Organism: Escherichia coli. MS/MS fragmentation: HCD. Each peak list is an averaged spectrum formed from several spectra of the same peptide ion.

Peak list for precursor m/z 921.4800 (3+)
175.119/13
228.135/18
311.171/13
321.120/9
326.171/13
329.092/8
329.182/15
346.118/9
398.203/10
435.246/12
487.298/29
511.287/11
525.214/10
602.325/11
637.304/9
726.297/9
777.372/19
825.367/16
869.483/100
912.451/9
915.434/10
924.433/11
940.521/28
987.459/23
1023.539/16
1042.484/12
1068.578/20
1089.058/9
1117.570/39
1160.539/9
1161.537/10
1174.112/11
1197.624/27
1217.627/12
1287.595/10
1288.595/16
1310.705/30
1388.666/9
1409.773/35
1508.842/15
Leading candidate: AGVTSLGMGGTNAHVVLEQAPAVDLQAR, very strong, 99%
PTMs: none
Molecular formula: C117H196N36O39S
Share of listed intensity explained: 63%
Residues whose order the peaks leave open: A1-V3, L6-G7, G9-H14, P21-V23, L25-A27
Peaks accounted for:
175.119/13 = y1+
228.135/18 = b3+
311.171/13 = b4-H2O+
321.120/9 = unknown
326.171/13 = unknown
329.092/8 = unknown
329.182/15 = b4+
346.118/9 = unknown
398.203/10 = b5-H2O+
435.246/12 = y8++
487.298/29 = y4+
511.287/11 = b6-H2O+
525.214/10 = unknown
602.325/11 = y5+
637.304/9 = unknown
726.297/9 = unknown
777.372/19 = unknown
825.367/16 = unknown
869.483/100 = y8+
912.451/9 = unknown
915.434/10 = unknown
924.433/11 = unknown
940.521/28 = y9+
987.459/23 = unknown
1023.539/16 = y20++
1042.484/12 = unknown
1068.578/20 = y10+
1089.058/9 = y21++
1117.570/39 = unknown
1160.539/9 = unknown
1161.537/10 = unknown
1174.112/11 = y23++
1197.624/27 = y11+
1217.627/12 = y24++
1287.595/10 = unknown
1288.595/16 = unknown
1310.705/30 = y12+
1388.666/9 = unknown
1409.773/35 = y13+
1508.842/15 = y14+